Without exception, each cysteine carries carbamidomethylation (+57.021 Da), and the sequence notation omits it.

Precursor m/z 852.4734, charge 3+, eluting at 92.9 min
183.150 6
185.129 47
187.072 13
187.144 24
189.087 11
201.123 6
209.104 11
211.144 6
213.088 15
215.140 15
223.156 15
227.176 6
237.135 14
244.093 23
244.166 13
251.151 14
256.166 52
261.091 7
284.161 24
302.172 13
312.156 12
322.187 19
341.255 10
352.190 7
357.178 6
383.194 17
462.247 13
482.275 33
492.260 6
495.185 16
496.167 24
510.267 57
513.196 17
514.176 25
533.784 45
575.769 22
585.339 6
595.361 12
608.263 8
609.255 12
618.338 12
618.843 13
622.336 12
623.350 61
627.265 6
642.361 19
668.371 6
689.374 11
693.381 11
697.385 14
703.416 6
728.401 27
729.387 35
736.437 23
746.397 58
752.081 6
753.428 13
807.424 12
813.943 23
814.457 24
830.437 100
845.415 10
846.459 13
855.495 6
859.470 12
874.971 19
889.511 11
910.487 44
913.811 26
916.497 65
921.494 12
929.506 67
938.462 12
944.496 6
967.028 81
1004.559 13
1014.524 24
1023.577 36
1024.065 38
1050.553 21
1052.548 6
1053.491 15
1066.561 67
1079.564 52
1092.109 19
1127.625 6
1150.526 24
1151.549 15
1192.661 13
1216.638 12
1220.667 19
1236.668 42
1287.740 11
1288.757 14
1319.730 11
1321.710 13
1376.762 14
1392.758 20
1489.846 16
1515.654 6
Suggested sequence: TSLAHIIANELGVGIHVTSGPALER 0.99
Modifications: none | Formula: C112H187N33O35 | Precursor error: +4.5 ppm | Protein's organism: Myxococcus xanthus | Residues whose order the peaks leave open: T1-S2, N9-E10, P21-R25
Ions assigned: 185.13 (int(LA)), 189.09 (b_2), 201.12 (int(SL)), 209.10 (int(AH)), 223.16 (int(HI-CO)), 227.18 (int(II)), 237.14 (int(HV)), 251.15 (int(HI)), 284.16 (b_3-H2O), 302.17 (b_3), 322.19 (int(LAH)), 482.28 (a_5), 492.26 (b_5-H2O), 510.27 (b_5), 533.78 (y_10++), 585.34 (y_5), 595.36 (a_6), 618.84 (y_12++), 623.35 (b_6), 642.36 (y_6), 668.37 (y_13++), 729.39 (y_7), 736.44 (b_7), 752.08 (y_22+++), 753.43 (y_15++), 813.94 (b_16++), 830.44 (y_8), 846.46 (parent-H2O+++), 874.97 (y_17++), 910.49 (y_18++), 929.51 (y_9), 967.03 (y_19++), 1023.58 (y_20++), 1050.55 (b_10), 1066.56 (y_10), 1092.11 (y_21++), 1127.63 (y_22++), 1220.67 (b_12), 1236.67 (y_12), 1319.73 (b_13), 1376.76 (b_14), 1392.76 (y_14), 1489.85 (b_15)
Probably mixed in: DAGIGMPDVAIYDSPDMNAFATGAR, charge 3, m/z 852.39; its peaks: 187.07 (b_2), 244.09 (b_3), 357.18 (b_4), 622.34 (y_6), 1150.53 (y_11), 1515.65 (y_14)

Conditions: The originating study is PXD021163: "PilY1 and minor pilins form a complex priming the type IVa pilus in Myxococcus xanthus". The sample was taken from Myxococcus xanthus DK 1622. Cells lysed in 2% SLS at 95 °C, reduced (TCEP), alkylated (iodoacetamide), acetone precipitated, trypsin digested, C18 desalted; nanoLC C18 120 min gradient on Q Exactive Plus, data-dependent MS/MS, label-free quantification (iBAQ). Sample details: strain: DK1622 derivative. Cleavage enzyme: trypsin.